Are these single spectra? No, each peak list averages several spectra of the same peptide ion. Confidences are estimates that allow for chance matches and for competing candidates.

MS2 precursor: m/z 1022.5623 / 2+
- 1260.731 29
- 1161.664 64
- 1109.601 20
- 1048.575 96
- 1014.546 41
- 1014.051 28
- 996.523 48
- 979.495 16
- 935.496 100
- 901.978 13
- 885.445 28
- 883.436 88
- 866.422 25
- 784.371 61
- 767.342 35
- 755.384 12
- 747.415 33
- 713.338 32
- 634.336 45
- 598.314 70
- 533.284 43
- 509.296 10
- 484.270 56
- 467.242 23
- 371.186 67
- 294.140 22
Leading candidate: LQELNN(+0.98)AVIISTITGDLTK
Confidence: 65%
Also possible: LQELN(+0.98)NAVIISTITGDLTK (prob. 35%)
Positional isomers that this scan does not fully resolve.
Annotated peaks (first sequence): 371.186 b3, 467.242 b4-NH3, 484.270 b4, 533.284 y5, 598.314 b5, 634.336 y6, 713.338 b6, 747.415 y7, 767.342 b7-NH3, 784.371 b7, 866.422 b8-NH3, 883.436 b8, 901.978 y17^2, 935.496 y9, 979.495 b9-NH3, 996.523 b9, 1014.051 p-NH3^2, 1014.546 p-NH3^2 M+1, 1048.575 y10, 1109.601 b10, 1161.664 y11, 1260.731 y12

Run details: The biological material was derived from Zea mays. Acquired with CID fragmentation.